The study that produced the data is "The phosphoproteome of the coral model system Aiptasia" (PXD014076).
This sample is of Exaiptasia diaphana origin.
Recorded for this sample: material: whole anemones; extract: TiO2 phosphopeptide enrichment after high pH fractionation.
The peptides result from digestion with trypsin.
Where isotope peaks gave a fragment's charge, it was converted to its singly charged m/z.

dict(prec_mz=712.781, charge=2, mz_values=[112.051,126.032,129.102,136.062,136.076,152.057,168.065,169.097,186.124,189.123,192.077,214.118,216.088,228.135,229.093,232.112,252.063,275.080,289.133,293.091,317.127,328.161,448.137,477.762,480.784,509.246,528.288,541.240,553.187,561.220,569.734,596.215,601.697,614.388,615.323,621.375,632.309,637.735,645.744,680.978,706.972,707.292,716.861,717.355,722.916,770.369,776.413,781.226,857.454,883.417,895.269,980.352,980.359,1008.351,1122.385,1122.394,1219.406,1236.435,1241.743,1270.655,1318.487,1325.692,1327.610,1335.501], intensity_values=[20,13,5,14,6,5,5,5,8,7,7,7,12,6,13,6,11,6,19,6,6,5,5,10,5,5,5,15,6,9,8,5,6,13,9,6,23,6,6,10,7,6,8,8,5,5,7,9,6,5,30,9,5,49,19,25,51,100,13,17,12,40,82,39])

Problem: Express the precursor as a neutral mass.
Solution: The value is 1423.547 Da, the product of (m/z − 1.00728) and 2.

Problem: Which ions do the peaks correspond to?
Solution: {"189.123": "y2", "781.226": "b6", "895.269": "b7", "448.137": "b7 2+", "1008.351": "b8", "1122.394": "b9", "1236.435": "b10", "1335.501": "b11", "553.187": "b9-NH3 2+", "1219.406": "b10-NH3", "569.734": "b10-H3PO4 2+", "1318.487": "b11-NH3", "980.352": "a8", "328.161": "internal NNV"}

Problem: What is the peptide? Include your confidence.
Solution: AM(ox)HS(ph)EENLNNVA
Estimated probability: 95%

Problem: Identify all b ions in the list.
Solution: b6, b7, b8, b9, b10 and b11.

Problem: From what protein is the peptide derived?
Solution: Protein unc-93 homolog A (A0A913WXR4), residues 501 to 512.

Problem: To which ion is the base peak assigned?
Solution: Ion: b10. m/z: 1236.435. Corresponds to the first 10 residues (AMHSEENLNN), charge 1+.